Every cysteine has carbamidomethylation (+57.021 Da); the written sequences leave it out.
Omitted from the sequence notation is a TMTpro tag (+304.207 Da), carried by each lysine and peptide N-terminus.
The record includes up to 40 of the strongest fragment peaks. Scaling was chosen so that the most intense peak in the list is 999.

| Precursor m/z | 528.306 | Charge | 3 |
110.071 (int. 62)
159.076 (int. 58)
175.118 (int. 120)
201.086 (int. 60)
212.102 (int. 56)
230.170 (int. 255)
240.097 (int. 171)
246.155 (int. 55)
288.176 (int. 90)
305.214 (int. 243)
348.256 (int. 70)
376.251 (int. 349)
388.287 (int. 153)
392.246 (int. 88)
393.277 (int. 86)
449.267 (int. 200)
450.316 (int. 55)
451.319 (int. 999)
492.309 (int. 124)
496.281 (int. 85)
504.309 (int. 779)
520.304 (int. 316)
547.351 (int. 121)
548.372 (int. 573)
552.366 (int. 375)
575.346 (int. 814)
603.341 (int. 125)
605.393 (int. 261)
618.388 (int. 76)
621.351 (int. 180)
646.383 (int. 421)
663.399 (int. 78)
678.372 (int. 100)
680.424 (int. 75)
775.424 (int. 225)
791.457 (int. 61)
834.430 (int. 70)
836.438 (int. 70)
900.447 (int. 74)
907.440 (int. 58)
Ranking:
- AQAAEQQTK, probability 99%
Mods: only the fixed ones
Chemical formula: C55[13C]14H117N15[15N]4O22
Theoretical neutral mass: 1581.8972 Da
Share of listed intensity explained: 58%
Source protein: Bromodomain PHD finger transcription factor (Bptf, A2A654)
Position in protein: 2036-2044
Organism: Mus musculus
Annotated peaks: y1 at 451.319 | b3 at 575.346 | b2 at 504.309 | b4 at 646.383 | y2 at 552.366 | b1 at 376.251 | intact tag at 305.214 | b5 at 775.424 | a3 at 547.351 | y3-NH3 at 663.399 | a4 at 618.388 | y3 at 680.424 | a1 at 348.256 | y4-NH3 at 791.457 | int(AE) at 201.086

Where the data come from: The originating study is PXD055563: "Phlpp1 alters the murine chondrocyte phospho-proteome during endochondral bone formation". The sample was sourced from Mus musculus. Sample details: material: chondrocytes; extract: total protein (unenriched); fraction: 12. Digest: trypsin. The instrument was Orbitrap Fusion Lumos.